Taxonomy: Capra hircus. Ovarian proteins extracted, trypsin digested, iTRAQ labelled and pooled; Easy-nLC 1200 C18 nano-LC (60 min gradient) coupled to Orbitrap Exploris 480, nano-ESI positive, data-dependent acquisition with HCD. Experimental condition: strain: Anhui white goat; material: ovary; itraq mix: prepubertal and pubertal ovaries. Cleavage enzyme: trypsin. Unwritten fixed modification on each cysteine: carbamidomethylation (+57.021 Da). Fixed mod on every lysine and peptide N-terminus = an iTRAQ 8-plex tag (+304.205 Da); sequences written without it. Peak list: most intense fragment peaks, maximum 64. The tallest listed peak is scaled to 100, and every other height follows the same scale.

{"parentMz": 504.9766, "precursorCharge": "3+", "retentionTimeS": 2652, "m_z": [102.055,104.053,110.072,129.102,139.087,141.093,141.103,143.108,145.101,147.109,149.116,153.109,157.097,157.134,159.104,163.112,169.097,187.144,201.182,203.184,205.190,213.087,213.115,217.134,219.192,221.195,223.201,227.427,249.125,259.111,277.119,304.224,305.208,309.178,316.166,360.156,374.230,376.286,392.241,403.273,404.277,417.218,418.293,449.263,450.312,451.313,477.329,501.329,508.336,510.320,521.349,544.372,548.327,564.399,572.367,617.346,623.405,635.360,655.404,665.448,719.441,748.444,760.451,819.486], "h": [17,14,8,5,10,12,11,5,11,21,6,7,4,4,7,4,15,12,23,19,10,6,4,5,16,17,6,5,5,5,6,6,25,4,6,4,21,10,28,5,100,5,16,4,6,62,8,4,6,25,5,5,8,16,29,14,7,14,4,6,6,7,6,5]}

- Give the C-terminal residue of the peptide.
  Lysine (K).

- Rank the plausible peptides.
  VPAFETLK
Probability: 0.99
Lower-ranked matches: n/a

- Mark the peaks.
  102.055  imm(E)
305.208  whole tag
376.286  a1
404.277  b1
451.313  y1
501.329  b2
544.372  a3
564.399  y2
572.367  b3
665.448  y3
719.441  b4

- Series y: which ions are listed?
  y1, y2 and y3.